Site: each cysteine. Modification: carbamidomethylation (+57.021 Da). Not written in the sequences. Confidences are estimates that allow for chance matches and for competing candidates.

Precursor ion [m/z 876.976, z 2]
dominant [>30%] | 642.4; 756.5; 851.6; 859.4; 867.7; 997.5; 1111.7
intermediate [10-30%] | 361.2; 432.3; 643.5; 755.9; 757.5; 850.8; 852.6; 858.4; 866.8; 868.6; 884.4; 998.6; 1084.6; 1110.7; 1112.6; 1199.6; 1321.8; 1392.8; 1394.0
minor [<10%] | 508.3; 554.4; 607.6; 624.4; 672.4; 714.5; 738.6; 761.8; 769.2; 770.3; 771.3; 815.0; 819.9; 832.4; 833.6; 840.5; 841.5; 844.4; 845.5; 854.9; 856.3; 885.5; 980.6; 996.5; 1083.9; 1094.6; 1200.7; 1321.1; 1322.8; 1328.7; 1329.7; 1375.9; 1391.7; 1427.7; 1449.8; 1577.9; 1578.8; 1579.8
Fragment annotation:
361.2 → y3+
432.3 → y4+
554.4 → b5+
624.4 → y6-H2O+
642.4 → y6+
643.5 → y6+ iso1
714.5 → y13++
756.5 → b7+ or y7+
771.3 → y14++
851.6 → b8-H2O+
852.6 → b8-H2O+ iso1
867.7 → parent-H2O++
884.4 → y8+
885.5 → y8+ iso1
997.5 → y9+
998.6 → y9+ iso1
1084.6 → y10+
1094.6 → b10-NH3+
1111.7 → b10+
1112.6 → b10+ iso1
1199.6 → y11+
1200.7 → y11+ iso1
1321.8 → b12+
1322.8 → b12+ iso1
1328.7 → y12+
1329.7 → y12+ iso1
1375.9 → b13-NH3+
1392.8 → b13+
1394.0 → b13+ iso1
1427.7 → y13+
1449.8 → b14+
1578.8 → b15+
ID: VIIVEDSIQNPIAGER
Match probability: 99%
Calculated monoisotopic mass: 1751.9418 Da
Share of listed intensity explained: 69%
Bond coverage: 12 of 15
Protein: Methionine--tRNA ligase (metG, Q44951)
Position in protein: 658-673
Taxon: Borreliella burgdorferi

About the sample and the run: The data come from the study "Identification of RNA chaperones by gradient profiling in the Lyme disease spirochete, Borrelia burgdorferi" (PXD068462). The biological source of the sample is Borreliella burgdorferi. Gradient profiling of Borrelia burgdorferi lysate on a glycerol gradient to find RNA-binding proteins that co-sediment with small RNAs and nascent mRNAs. Proteins in each gradient fraction of one lysate were identified by label-free LC-MS/MS; candidate proteins were then tested for RNA chaperone activity in vitro. Sample conditions: run type: fraction series; strain: B31-5A4; material: cell lysate; medium: BSK-II medium; extract: glycerol gradient 10-40% fraction; fraction: fraction 3. Enzyme used for proteolysis: trypsin. The peptide ions were fragmented by CID; the mass spectrometer was LTQ Orbitrap Velos. Low-resolution MS/MS; allow 0.5 m/z on fragment masses.